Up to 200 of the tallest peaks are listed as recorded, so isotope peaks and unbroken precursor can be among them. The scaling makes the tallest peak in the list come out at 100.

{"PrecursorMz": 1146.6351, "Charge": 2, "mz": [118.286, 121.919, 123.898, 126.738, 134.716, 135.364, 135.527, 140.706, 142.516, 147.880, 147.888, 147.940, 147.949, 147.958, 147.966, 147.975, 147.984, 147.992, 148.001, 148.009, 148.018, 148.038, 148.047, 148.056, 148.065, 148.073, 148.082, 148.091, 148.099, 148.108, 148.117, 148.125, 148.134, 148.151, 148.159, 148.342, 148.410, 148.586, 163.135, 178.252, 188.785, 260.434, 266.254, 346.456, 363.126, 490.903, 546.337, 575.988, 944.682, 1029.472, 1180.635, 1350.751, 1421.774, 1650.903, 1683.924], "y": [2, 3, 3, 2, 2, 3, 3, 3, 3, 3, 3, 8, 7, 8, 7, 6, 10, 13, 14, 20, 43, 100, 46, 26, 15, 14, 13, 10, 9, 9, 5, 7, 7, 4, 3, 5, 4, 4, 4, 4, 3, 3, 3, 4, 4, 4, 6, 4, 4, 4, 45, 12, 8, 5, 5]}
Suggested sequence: IASSIVAQTAGIPTLPWSGSGLR[+10.0083]
How sure: low
Observed mass: 2291.256 Da
Matched peaks:
y11: 1180.635
y13: 1350.751
y14: 1421.774
y16: 1650.903

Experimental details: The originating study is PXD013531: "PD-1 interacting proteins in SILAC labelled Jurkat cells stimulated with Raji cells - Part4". Taxon: Homo sapiens. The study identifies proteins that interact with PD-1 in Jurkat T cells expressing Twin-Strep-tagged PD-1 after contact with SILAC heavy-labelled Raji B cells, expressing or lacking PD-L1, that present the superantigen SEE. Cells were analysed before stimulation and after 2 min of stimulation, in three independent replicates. Digested with trypsin. Recorded on Orbitrap Fusion Lumos. Where isotope peaks gave a fragment's charge, it was converted to its singly charged m/z.